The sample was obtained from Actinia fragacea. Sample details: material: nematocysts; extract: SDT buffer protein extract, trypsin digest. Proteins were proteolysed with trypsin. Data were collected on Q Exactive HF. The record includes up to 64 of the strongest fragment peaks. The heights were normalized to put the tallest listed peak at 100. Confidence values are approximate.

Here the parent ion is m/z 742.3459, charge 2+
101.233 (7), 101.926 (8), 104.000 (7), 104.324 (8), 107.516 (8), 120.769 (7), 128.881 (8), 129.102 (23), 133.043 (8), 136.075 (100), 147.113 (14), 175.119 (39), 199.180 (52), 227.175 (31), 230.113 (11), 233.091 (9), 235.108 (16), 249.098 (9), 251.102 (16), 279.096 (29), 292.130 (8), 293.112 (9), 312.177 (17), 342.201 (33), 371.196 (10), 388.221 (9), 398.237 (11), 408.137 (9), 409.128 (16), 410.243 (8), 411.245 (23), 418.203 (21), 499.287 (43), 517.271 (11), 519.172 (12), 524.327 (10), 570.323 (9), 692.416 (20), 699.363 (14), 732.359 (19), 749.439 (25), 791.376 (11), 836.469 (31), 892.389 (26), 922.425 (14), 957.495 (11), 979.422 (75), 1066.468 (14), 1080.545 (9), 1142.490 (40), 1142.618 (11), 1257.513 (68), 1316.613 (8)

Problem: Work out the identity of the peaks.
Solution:
ion	m/z
y(1) +R	175.119
y(3) +QD	418.203
y(4) +V	517.271
y(6) +SQ	732.359
y(7) +C[Carbamidomethyl]	892.389
y(8) +S	979.422
y(9) +Y	1142.490
y(10) +D	1257.513
b(2) +IL	227.175
b(3) +D	342.201
a(2)	199.180
int YS-H2O	233.091
int YS	251.102
int DY	279.096
Imm-C(cam)	133.043
Imm-Y	136.075

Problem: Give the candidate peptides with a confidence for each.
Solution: ILDYSC[Carbamidomethyl]SQVQDR
Confidence in the match: confident
Other candidates: nothing close

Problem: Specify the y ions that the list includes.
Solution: y1, y3, y4, y6, y7, y8, y9 and y10.